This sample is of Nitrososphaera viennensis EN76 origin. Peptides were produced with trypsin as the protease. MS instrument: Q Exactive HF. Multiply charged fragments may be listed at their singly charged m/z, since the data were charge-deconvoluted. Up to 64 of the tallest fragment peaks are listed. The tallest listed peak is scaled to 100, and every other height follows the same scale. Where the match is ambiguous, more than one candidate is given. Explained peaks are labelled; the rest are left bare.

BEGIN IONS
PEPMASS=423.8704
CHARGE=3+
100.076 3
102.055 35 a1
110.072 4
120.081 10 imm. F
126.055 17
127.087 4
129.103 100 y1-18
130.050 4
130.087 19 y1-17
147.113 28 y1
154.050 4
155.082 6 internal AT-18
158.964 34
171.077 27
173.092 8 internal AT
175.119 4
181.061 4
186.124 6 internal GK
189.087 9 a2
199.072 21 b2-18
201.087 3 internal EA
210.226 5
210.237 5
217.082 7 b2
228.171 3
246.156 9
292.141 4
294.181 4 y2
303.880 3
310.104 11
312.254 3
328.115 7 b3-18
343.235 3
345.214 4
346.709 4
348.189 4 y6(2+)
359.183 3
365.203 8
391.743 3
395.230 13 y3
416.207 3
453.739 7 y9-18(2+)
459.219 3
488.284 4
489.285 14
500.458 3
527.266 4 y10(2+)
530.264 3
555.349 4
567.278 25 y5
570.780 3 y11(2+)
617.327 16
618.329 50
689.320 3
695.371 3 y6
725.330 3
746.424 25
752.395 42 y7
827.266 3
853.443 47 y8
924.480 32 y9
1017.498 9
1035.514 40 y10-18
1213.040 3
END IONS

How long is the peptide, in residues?
12 residues long.

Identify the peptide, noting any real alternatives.
1. ESEATGKGDTFK: 99%

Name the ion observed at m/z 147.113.
The ion y1 accounts for m/z 147.113: the last residue (K), charge 1+.

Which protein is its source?
Elongation factor 1-alpha (ef1a, A0A060HQ54), residues 46 to 57.

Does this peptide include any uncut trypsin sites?
1 missed, following K7.

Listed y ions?
y1, y2, y3, y5, y6, y7, y8, y9, y10 and y11.